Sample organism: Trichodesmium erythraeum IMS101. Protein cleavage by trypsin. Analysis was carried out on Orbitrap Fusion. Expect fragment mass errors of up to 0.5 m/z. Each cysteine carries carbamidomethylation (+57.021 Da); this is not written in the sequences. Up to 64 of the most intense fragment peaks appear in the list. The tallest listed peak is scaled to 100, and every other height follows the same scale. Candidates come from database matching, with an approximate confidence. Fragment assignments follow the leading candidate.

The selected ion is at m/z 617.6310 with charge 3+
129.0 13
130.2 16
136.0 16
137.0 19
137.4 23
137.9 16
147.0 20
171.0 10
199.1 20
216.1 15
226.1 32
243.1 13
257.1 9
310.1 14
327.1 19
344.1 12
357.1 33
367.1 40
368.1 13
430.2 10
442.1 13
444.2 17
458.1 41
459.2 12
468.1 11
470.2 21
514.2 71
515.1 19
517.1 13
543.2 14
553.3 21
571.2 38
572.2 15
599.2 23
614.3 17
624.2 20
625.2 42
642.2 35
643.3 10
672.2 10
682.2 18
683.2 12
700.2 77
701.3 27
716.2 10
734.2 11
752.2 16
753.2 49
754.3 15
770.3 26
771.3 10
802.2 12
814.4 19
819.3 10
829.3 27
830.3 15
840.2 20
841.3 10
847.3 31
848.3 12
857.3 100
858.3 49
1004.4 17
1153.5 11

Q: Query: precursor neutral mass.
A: Mass (neutral) 1849.871 Da, computed as (m/z − 1.00728) × 3.

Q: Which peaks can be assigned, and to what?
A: 147.0 is y1 +K, 310.1 is y2 +Y, 367.1 is y3 +G, 514.2 is y4 +F, 642.2 is y5 +Q, 770.3 is y6 +Q, 857.3 is y7 +S, 1004.4 is y8 +F, 199.1 is b2 +TP, 327.1 is b3 +Q, 458.1 is b4 +M, 571.2 is b5 +I, 700.2 is b6 +E, 847.3 is b7 +F, 129.0 is y1-H2O, 624.2 is y5-H2O, 625.2 is y5-NH3, 752.2 is y6-H2O, 753.2 is y6-NH3, 840.2 is y7-NH3, 553.3 is b5-H2O, 682.2 is b6-H2O, 829.3 is b7-H2O, 171.0 is a2, 543.2 is a5, 672.2 is a6, 136.0 is Y immonium, 368.1 is y3 M+1, 459.2 is b4 M+1, 515.1 is y4 M+1, 572.2 is b5 M+1, 643.3 is y5 M+1, 701.3 is b6 M+1, 754.3 is y6-NH3 M+1, 830.3 is b7-H2O M+1, 841.3 is y7-NH3 M+1, 848.3 is b7 M+1, 858.3 is y7 M+1

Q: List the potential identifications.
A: TPQMIEFFSQQFGYK (near certain, 98%)

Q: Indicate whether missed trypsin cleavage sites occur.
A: No, none.